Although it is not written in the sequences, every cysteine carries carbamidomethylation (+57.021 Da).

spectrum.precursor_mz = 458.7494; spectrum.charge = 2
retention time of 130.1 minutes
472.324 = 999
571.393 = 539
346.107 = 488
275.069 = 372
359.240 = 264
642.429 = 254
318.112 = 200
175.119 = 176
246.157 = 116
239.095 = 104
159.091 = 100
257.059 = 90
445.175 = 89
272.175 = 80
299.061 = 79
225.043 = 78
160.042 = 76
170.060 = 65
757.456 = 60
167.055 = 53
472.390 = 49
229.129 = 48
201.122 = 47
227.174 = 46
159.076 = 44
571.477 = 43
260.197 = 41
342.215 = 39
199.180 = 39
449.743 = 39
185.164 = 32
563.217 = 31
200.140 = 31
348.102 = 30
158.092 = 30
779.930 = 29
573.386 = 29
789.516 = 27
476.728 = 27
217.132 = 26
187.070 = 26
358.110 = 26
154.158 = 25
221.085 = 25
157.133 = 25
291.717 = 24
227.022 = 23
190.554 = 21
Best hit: [+27.9949]-MDAVLLAR (90%)
Precursor error: -0.6 ppm; Matched intensity: 78%; Bonds covered: 7 of 7; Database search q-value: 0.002; Protein: Cytochrome oxidase d subunit I (cydA, O67370); Protein positions: 1-8; Taxon: Aquifex aeolicus; Residues the ladder does not order: none
Interpreted peaks:
158.092	y1-NH3
159.076	int(DA-CO)
160.042	b1
175.119	y1
187.070	int(DA)
199.180	int(LL-CO)
227.174	int(LL)
229.129	y2-NH3
246.157	y2
257.059	b2-H2O
275.069	b2
318.112	a3
342.215	y3-NH3
346.107	b3
359.240	y3
445.175	b4
449.743	precursor-H2O^2
472.324	y4
571.393	y5
642.429	y6
757.456	y7

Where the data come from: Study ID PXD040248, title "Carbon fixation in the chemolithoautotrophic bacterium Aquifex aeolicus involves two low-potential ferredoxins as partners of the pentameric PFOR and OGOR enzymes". The origin of the sample is Aquifex aeolicus. The sample: strain: VF5; material: cells; medium: SME mineral medium with thiosulfate under H2/CO2; time: late exponential phase; extract: total protein extract (5% SDS), S-Trap digestion. Proteins were cut into peptides with trypsin. Spectra were acquired by HCD fragmentation; the instrument was Q Exactive.